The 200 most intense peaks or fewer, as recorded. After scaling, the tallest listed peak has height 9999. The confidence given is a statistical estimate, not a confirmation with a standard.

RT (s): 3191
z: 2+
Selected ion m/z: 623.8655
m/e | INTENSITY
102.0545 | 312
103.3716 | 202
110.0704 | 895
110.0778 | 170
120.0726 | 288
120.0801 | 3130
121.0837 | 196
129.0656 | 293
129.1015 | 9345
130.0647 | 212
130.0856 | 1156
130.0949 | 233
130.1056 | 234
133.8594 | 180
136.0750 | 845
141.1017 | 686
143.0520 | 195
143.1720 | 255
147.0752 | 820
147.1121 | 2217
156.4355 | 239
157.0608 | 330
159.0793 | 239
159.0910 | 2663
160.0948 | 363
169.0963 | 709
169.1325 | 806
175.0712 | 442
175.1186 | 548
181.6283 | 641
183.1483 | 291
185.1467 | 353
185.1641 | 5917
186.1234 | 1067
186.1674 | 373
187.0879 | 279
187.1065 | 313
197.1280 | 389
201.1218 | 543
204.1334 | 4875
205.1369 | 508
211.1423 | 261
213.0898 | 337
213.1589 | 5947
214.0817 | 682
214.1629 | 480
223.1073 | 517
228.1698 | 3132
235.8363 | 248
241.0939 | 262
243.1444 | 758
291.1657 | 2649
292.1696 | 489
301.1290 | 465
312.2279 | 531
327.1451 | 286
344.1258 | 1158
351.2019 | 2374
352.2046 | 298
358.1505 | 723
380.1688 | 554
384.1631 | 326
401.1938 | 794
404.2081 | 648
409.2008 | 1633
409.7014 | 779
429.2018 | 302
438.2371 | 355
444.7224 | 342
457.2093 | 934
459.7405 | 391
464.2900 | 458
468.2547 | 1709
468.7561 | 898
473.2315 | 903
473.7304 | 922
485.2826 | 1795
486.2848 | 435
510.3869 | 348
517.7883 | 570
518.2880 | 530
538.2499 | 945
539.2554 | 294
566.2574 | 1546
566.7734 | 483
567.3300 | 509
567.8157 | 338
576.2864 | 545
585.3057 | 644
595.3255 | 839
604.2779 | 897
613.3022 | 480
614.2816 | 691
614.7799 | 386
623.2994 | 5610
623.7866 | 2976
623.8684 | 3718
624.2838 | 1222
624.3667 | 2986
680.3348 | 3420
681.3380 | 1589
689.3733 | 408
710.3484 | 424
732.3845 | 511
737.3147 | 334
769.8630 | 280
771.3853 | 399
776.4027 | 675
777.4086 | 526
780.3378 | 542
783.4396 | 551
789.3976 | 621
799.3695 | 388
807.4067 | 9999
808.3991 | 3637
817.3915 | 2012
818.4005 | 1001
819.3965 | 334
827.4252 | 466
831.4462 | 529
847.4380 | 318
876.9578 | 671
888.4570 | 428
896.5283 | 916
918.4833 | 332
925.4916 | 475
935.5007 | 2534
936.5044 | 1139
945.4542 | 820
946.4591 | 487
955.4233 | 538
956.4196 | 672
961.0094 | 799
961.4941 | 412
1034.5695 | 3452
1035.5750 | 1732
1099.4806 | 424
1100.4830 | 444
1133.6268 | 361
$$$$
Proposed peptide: LVVKPDMLFGK [near certain]
Modified residues: none
Theoretical neutral mass: 1245.7155 Da
Mass error: +0.7 ppm
Explained intensity: 53%
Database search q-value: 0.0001
Residues the ladder does not order: none
Matched peaks:
  120.0801 immonium F
  121.0837 immonium F M+1
  129.1015 y1-H2O
  130.0856 y1-NH3
  147.1121 y1
  185.1641 a2
  186.1234 y2-H2O
  186.1674 a2 M+1
  187.1065 y2-NH3
  204.1334 y2
  205.1369 y2 M+1
  213.1589 b2
  214.1629 b2 M+1
  228.1698 int. VK
  312.2279 b3
  344.1258 int. PDM
  351.2019 y3
  352.2046 y3 M+1
  404.2081 y7²⁺
  457.2093 int. PDML
  459.7405 y8-NH3²⁺
  464.2900 y4
  468.2547 y8²⁺
  468.7561 y8²⁺ M+1
  517.7883 y9²⁺
  518.2880 y9²⁺ M+1
  567.3300 y10²⁺
  595.3255 y5
  604.2779 int. PDMLF
  623.8684 parent²⁺
  624.3667 parent²⁺ M+1
  710.3484 y6
  783.4396 b7
  789.3976 y7-H2O
  807.4067 y7
  896.5283 b8
  918.4833 y8-NH3
  935.5007 y8
  936.5044 y8 M+1
  1034.5695 y9
  1035.5750 y9 M+1
  1133.6268 y10

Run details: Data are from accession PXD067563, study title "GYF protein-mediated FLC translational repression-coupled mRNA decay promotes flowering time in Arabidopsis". The sample was taken from Arabidopsis thaliana. Conditions of this sample: material: seedlings; time: 1 week old; genotype: wild type; treatment: GFP-Trap pull-down; extract: GFP-Trap immunoprecipitate, on-bead digest. Enzymatic digestion was performed using trypsin. Instrument and fragmentation method: Orbitrap Eclipse, HCD.